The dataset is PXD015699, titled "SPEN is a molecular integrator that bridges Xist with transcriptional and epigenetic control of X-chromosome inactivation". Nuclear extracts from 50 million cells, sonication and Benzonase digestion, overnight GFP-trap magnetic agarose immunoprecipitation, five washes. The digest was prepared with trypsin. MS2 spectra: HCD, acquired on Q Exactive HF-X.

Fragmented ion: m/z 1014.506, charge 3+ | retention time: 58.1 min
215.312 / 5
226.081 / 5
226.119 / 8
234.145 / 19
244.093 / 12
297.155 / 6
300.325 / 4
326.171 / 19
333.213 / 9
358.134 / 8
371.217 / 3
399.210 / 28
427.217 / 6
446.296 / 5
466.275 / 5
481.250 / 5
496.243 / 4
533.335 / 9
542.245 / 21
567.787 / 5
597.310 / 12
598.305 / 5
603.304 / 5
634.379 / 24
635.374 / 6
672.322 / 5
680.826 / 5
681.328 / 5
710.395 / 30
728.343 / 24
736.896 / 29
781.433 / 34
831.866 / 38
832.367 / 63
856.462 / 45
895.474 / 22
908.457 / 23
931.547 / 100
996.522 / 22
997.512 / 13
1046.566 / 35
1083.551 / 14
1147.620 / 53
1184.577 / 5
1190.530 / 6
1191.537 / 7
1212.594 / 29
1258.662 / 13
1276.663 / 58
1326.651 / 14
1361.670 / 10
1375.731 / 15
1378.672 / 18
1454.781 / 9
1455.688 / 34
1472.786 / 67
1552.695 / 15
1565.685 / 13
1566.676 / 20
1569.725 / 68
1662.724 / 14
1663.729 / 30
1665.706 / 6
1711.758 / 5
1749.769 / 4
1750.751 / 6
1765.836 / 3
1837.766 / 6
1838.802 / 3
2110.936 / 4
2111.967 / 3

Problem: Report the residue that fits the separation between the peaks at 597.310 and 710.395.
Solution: Gap: 113.085 | Match: leucine or isoleucine (L/I) | Residue mass: 113.084

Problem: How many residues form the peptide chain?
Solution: 28 residues long.

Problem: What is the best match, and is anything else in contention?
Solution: RNQPTLANTSENENPVETDPTVTSLVSK
Certainty: 0.99

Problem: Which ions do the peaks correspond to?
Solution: 931.547 y9; 1569.725 b14; 1472.786 y14; 1276.663 y12; 1147.620 y11; 1046.566 y10; 1455.688 b13; 781.433 b7; 710.395 b6; 736.896 y14++; 1212.594 b11; 399.210 b3; 728.343 b13++; 634.379 y6; 996.522 b9; 895.474 b8; 542.245 internal PVETD; 234.145 y2; 326.171 internal PVE; 1552.695 b14-NH3; 1375.731 y13; 1083.551 b10; 1326.651 b12; 1258.662 y12-H2O; 244.093 internal EN; 597.310 b5; 533.335 y5; 333.213 y3; 1454.781 y14-H2O; 226.119 internal QP; 358.134 internal NEN; 427.217 internal PVET; 466.275 y9++; 226.081 internal EN-H2O; 446.296 y4; 1765.836 b16; 371.217 a3

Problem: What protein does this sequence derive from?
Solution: Protein cordon-bleu (Cobl, Q5NBX1), residues 685 to 712.